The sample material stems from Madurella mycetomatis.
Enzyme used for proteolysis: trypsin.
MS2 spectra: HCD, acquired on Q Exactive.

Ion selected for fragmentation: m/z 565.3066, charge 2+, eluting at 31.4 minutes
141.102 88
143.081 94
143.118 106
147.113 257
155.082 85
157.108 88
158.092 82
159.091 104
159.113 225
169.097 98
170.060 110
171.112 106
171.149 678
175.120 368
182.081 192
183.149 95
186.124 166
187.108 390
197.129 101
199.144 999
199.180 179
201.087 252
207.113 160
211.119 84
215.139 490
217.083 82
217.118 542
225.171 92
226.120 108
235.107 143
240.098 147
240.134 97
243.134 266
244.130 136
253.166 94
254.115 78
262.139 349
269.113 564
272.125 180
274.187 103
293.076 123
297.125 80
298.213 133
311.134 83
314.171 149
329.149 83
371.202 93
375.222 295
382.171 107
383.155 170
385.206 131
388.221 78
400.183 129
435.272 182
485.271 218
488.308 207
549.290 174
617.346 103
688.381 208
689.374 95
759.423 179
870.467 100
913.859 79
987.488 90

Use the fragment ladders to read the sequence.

The precursor sits at m/z 565.3066 with charge 2+, so the neutral mass is 1128.599 Da.

Stepping through the y ions from the C-terminus, beginning from water plus a proton (19.018):
y1 147.113: +128.095 = K
y2 262.139: +115.026 = D
y3 375.222: +113.083 = L/I
y4 488.308: +113.086 = L/I
y5 617.346: +129.038 = E
y6 688.381: +71.035 = A
y7 759.423: +71.042 = A
Difference between MH+ and the last y ion: 370.18 = an unresolved gap

What the steps support is [370.18 Da]AAELLDK; they leave the rest open. L stands for leucine or isoleucine, which have the same mass.

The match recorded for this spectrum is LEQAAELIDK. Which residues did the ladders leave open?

370.18: LEQ, 370.185 by calculation
The peptide's calculated mass is 1128.603 Da.

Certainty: near certain
Peak assignments: y1 (147.113) | a2 (215.139) | b2 (243.134) | y2-H2O (244.130) | int. AAE-H2O (254.115) | y2 (262.139) | int. AAE (272.125) | int. AEL (314.171) | y3 (375.222) | int. AAEL (385.206) | int. EQAA (400.183) | y4 (488.308) | y5 (617.346) | y6 (688.381) | y7 (759.423)